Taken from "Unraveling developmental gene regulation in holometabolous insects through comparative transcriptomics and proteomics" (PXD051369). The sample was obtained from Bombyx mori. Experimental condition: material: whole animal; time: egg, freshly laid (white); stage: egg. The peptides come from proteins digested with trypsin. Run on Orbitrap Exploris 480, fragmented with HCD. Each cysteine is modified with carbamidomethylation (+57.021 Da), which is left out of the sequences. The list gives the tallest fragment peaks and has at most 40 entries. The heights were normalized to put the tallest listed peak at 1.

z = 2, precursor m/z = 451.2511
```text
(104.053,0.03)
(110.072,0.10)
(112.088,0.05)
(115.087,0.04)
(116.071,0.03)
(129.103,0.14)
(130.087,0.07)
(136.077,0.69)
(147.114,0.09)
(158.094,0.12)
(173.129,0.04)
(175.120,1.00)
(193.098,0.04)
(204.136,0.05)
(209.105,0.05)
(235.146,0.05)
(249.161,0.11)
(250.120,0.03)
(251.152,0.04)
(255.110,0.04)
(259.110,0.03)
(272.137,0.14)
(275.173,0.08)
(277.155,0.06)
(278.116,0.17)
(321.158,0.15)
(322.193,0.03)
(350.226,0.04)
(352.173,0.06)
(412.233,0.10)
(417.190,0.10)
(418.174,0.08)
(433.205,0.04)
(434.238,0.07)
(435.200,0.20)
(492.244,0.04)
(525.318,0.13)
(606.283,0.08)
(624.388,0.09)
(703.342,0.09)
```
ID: GGYVLHAGK
Certainty: very strong, 99%
Alternative assignments: n/a
Monoisotopic mass: 900.4818 Da; Error: +6.5 ppm; Matched intensity: 38%; Bond coverage: 6 of 8; Protein: Alanine--tRNA ligase, cytoplasmic (P21894); Position in protein: 570-578; Protein's organism: Bombyx mori; Neutral mass: 900.488 Da
Annotated peaks:
mz,ion
147.11,y1
204.14,y2
275.17,y3
412.23,y4
525.32,y5
624.39,y6
278.12,b3
129.10,y1-18
130.09,y1-17
250.12,a3
110.07,imm. H
136.08,imm. Y